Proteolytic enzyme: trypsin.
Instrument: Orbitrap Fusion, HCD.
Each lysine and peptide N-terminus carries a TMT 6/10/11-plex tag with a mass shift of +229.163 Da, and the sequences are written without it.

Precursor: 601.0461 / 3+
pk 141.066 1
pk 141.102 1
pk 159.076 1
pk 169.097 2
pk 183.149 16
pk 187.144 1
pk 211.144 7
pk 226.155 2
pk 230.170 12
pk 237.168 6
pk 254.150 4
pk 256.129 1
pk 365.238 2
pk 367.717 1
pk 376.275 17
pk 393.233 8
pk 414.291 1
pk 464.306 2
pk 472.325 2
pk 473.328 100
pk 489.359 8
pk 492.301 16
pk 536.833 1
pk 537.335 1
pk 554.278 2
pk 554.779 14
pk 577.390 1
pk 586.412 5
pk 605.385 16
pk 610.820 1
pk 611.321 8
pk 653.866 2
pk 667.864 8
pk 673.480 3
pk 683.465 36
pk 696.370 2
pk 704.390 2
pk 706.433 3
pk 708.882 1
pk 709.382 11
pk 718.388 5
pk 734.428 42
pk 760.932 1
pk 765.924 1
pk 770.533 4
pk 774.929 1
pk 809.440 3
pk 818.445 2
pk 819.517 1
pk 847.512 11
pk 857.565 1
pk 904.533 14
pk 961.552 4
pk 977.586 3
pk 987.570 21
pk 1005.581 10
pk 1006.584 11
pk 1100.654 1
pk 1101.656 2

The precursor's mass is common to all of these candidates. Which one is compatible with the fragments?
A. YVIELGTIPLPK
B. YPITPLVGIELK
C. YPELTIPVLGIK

Best fit: A

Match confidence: 99%
Peak identities: 141.066 [int GT-H2O], 159.076 [int GT], 183.149 [int IP-CO], 211.144 [int IP], 230.170 [whole tag], 237.168 [y2^2+], 365.238 [a1], 376.275 [y1], 393.233 [b1], 464.306 [a2], 473.328 [y2], 492.301 [b2], 577.390 [a3], 586.412 [y3], 605.385 [b3], 683.465 [y4], 706.433 [a4], 734.428 [b4], 819.517 [a5], 847.512 [b5], 904.533 [b6], 977.586 [a7], 987.570 [b7-H2O], 1005.581 [b7], 1006.584 [b7 isotope], 1100.654 [b8-H2O]